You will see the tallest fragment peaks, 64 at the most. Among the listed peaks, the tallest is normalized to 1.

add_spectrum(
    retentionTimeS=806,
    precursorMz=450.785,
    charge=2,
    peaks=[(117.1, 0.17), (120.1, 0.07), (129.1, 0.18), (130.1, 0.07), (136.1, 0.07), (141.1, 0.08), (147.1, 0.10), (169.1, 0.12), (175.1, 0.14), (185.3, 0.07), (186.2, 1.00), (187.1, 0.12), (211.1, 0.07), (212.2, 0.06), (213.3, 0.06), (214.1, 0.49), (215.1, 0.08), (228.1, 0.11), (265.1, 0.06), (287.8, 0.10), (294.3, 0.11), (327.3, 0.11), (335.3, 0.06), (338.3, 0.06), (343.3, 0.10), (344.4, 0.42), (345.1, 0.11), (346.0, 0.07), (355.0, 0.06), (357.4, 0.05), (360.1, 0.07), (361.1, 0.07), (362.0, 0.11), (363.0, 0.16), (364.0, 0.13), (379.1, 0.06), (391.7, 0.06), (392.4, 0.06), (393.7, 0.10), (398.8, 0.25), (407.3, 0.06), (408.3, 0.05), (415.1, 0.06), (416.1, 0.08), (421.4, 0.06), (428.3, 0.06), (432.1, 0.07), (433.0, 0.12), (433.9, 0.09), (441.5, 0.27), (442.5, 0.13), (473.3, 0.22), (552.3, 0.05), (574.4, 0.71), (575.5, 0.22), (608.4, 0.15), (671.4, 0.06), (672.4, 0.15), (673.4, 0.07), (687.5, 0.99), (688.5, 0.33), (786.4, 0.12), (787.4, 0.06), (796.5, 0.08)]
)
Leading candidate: NVITGIKR
Confidence in the match: 0.99
Could also be: n/a
Modified residues: none | Formula: C39H73N13O11 | Monoisotopic mass: 899.5553 Da | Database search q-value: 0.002 | From protein: Small ribosomal subunit protein uS8 (rpsH, B8I7Z3) | Protein's organism: Ruminiclostridium cellulolyticum | Observed mass: 899.555 Da | Residues whose order the peaks leave open: G5-K7
Fragment annotation:
* 175.1 = y1
* 186.2 = a2
* 214.1 = b2
* 287.8 = y5++
* 327.3 = b3
* 344.4 = y6++
* 428.3 = b4
* 473.3 = y4
* 574.4 = y5
* 575.5 = y5 isotope
* 687.5 = y6
* 688.5 = y6 isotope
* 786.4 = y7
* 787.4 = y7 isotope

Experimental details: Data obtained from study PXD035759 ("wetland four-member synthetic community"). A four-species synthetic wetland community (cellulolytic fermenter, sulfate reducer, hydrogenotrophic and acetoclastic methanogens) was grown on cellulose for 7 days, with or without daily sulfate addition, to study cross-feeding and the response to sulfate intrusion. Experimental condition: organism: Ruminiclostridium cellulolyticum + Desulfovibrio vulgaris + Methanospirillum hungatei + Methanosaeta concilii; strain: H10 + Hildenborough + JF-1 + GP6; material: cells (quad-culture cell pellet); medium: modified VM medium with 10 g/L cellulose. Digestion of the proteins employed trypsin. The instrument was LTQ Orbitrap Elite, and the fragmentation method was HCD. Fragments were measured at unit resolution, so match them within 0.5 m/z.